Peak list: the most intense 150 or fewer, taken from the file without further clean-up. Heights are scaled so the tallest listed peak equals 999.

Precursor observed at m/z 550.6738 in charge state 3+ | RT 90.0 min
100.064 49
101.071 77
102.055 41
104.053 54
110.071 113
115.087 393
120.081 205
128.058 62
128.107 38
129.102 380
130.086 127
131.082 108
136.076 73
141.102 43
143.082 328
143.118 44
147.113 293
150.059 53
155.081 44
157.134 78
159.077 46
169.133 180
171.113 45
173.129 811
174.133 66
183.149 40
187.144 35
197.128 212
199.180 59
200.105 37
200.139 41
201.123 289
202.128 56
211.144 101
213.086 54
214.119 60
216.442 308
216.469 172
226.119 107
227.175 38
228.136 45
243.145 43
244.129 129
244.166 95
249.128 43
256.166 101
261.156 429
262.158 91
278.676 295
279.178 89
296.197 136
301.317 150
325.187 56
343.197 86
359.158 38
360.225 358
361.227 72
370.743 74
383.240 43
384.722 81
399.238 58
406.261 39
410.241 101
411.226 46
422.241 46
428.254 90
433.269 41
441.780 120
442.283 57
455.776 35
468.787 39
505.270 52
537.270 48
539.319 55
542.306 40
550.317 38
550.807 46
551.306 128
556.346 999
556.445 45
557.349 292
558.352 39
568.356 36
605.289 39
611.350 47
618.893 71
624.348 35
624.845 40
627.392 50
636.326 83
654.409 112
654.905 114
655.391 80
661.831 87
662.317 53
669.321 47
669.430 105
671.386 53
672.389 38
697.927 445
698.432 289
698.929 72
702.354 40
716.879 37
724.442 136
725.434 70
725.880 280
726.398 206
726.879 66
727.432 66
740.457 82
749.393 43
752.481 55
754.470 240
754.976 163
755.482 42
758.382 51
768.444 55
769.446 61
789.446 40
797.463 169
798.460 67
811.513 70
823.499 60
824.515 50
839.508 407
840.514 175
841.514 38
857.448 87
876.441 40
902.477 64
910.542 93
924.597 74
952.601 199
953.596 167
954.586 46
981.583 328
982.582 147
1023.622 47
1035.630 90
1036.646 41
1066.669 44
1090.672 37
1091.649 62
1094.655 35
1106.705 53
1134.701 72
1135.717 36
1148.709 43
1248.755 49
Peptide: AALSALRNLAIPVVNK (99%)
Modifications: none
Formula: C74H132N22O20
Error: +0.5 ppm
Explained intensity: 58%
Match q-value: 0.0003
Neutral mass: 1649.000 Da
Order not fixed by the main ion series: L6-N8, P12-V13
Peak identities:
556.346	y5
173.129	int. LS-CO
697.927	y13^2
261.156	y2
115.087	a2
129.102	y1-H2O
360.225	y3
981.583	b10
143.082	b2
278.676	y5^2
147.113	y1
557.349	y5+i
698.432	y13^2+i
201.123	int. LS
754.470	y14^2
197.128	int. PV
169.133	int. PV-CO
797.463	b8
953.596	a10
754.976	y14^2+i
982.582	b10+i
296.197	int. PVV
244.129	y2-NH3
130.086	y1-NH3
654.905	y12^2+i
654.409	y12^2
131.082	y2^2
669.430	y6
256.166	b3
211.144	int. IP
410.241	int. PVVN
910.542	b9
262.158	y2+i
279.178	y5^2+i
343.197	b4
361.227	y3+i
698.929	y13^2+2i
618.893	y11^2
798.460	b8+i
174.133	int. LS-CO+i
214.119	int. VN
399.238	b8^2
202.128	int. LS+i
325.187	b4-H2O
539.319	y5-NH3
159.077	int. SA
228.136	int. NL
243.145	y2-H2O
755.482	y14^2+2i
200.139	int. NL-CO
183.149	int. IP-CO
558.352	y5+2i
455.776	b9^2

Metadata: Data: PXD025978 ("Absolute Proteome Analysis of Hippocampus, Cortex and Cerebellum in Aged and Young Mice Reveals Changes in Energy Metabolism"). This sample is of Mus musculus origin. Recorded for this sample: strain: C57BL/10J; extract: SDS lysate, MED FASP LysC and trypsin digest. Protease: trypsin. Instrument: Q Exactive HF (fragmentation by HCD).